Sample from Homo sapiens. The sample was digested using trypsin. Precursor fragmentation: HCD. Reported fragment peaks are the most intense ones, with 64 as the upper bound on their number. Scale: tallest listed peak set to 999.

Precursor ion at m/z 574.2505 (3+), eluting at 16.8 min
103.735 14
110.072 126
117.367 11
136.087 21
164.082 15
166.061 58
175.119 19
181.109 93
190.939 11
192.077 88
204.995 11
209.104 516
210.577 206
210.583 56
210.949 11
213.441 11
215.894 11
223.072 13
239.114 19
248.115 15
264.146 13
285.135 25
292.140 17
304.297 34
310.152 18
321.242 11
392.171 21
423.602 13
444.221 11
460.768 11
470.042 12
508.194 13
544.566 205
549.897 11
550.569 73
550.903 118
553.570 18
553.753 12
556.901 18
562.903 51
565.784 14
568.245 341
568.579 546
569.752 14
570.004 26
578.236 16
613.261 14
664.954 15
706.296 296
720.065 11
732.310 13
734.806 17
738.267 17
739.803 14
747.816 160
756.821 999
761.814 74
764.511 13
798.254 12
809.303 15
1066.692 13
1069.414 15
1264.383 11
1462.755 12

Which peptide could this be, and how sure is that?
{"AHTGERPYAC(+57.02)GEC(+57.02)GR": "confident, 99%"}

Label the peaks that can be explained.
175.119: y1, 392.171: y3, 578.236: y5, 738.267: y6, 809.303: y7, 1069.414: y9, 613.261: y10++, 706.296: y12++, 756.821: y13++, 550.569: y14+++, 209.104: b2, 310.152: b3, 747.816: y13-H2O++, 292.140: b3-H2O, 181.109: a2, 568.245: precursor-H2O+++, 239.114: int HT, 444.221: int TGER, 110.072: imm H, 550.903: y14+++ M+1, 568.579: precursor-H2O+++ M+1